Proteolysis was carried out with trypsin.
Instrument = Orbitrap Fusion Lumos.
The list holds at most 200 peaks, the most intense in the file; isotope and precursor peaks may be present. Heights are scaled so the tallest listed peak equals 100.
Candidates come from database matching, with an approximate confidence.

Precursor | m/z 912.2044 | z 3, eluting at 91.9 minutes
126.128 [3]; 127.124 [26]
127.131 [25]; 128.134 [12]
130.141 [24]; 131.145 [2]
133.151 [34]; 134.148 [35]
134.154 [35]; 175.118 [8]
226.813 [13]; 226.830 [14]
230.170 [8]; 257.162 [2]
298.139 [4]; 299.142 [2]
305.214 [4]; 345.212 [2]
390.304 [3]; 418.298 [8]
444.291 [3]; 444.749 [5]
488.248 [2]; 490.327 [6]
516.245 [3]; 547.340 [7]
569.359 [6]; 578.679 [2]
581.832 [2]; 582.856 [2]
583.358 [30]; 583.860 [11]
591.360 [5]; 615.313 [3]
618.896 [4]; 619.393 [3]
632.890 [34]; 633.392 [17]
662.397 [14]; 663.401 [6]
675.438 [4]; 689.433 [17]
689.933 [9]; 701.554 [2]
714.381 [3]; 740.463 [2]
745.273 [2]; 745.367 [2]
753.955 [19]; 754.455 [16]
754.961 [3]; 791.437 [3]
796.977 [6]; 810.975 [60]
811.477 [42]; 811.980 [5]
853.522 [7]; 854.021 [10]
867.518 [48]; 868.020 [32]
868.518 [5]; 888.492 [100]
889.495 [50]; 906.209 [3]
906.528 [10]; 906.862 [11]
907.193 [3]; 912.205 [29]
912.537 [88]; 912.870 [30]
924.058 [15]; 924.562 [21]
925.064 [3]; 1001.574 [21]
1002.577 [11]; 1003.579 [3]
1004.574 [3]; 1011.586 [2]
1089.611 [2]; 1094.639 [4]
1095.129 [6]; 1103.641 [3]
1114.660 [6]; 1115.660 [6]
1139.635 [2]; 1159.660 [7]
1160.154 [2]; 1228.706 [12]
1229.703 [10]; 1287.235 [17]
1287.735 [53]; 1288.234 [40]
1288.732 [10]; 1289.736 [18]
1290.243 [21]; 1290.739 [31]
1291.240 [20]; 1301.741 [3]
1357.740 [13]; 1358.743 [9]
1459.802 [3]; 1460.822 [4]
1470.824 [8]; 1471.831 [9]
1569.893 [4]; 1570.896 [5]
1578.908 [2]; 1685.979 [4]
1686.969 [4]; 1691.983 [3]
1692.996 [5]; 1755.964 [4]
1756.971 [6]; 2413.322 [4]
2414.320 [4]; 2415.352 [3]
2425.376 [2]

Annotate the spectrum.
126.128,reporter
127.124,reporter
127.131,reporter
128.134,reporter
130.141,reporter
131.145,reporter
133.151,reporter
134.148,reporter
134.154,reporter
175.118,y1
257.162,y2-NH3
298.139,internal PEA
299.142,internal PEA isotope
305.214,cleaved tag
390.304,a1
418.298,b1
444.291,y4
444.749,y8²⁺
490.327,b3²⁺
516.245,internal PEAFA
547.340,b2
583.358,b5²⁺
583.860,b5²⁺ isotope
591.360,y5
615.313,internal PEAFAV
632.890,b6²⁺
633.392,b6²⁺ isotope
662.397,y6
663.401,y6 isotope
689.433,b7²⁺
689.933,b7²⁺ isotope
753.955,b8²⁺
754.455,b8²⁺ isotope
754.961,b8²⁺ 2nd isotope
791.437,y7
810.975,b9²⁺
811.477,b9²⁺ isotope
811.980,b9²⁺ 2nd isotope
867.518,b10²⁺
868.020,b10²⁺ isotope
868.518,b10²⁺ 2nd isotope
888.492,y8
889.495,y8 isotope
906.209,precursor-H2O³⁺
906.528,precursor-NH3³⁺
906.862,precursor-NH3³⁺ isotope
907.193,precursor-NH3³⁺ 2nd isotope
912.205,precursor³⁺
912.537,precursor³⁺ isotope
912.870,precursor³⁺ 2nd isotope
924.058,b11²⁺
924.562,b11²⁺ isotope
925.064,b11²⁺ 2nd isotope
1001.574,y9
1002.577,y9 isotope
1003.579,y9 2nd isotope
1004.574,y9 3rd isotope
1094.639,y17²⁺
1114.660,y10
1115.660,y10 isotope
1228.706,y11
1229.703,y11 isotope
1357.740,y12
1358.743,y12 isotope
1470.824,y13
1471.831,y13 isotope
1569.893,y14
1570.896,y14 isotope
1755.964,y16
1756.971,y16 isotope

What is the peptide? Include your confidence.
[TMTpro]-LEK[TMTpro]GEVLENLIPEAFAVVR
Confidence: 99%

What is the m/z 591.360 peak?
Peak m/z 591.360 -> y5: the last 5 residues (FAVVR), charge 1+.

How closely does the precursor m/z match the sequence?
The error is -0.4 ppm, given a calculated m/z of 912.2048.

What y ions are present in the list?
y1, y4, y5, y6, y7, y8, y9, y10, y11, y12, y13, y14, y16 and y17.